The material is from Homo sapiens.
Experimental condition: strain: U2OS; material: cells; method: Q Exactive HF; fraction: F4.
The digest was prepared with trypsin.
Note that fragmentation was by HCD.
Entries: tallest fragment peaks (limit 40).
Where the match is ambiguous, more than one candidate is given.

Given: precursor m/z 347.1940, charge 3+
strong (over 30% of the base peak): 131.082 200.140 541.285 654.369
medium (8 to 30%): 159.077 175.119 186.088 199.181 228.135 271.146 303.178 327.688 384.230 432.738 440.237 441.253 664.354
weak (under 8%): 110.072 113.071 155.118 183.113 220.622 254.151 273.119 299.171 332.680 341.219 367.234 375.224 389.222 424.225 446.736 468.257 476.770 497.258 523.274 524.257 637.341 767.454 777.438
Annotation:
175.12	y1+ +R
303.18	y2+ +Q
440.24	y3+ +H
220.62	y3++
541.29	y4+ +T
271.15	y4++
654.37	y5+ +I
327.69	y5++
767.45	y6+ +L
384.23	y6++
441.25	y7++ +N
476.77	y8++ +A
159.08	b2+ +SA
273.12	b3+ +N
523.27	y4-H2O+
524.26	y4-NH3+
637.34	y5-NH3+
375.22	y6-H2O++
432.74	y7-NH3++
468.26	y8-NH3++
424.23	b8-H2O++
131.08	a2+
186.09	int(AN)
200.14	int(NL-CO)
228.14	int(NL)
299.17	int(ANL)
341.22	int(NLI)
110.07	imm. H
Likeliest peptide: SANLITHQR (very strong)
Modified residues: none
Calculated mass: 1038.5570 Da
Source protein: Zinc finger and SCAN domain-containing protein 2 (ZSCAN2, Q7Z7L9)
Organism: Homo sapiens
Observed mass: 1038.560 Da
Order taken from the database: none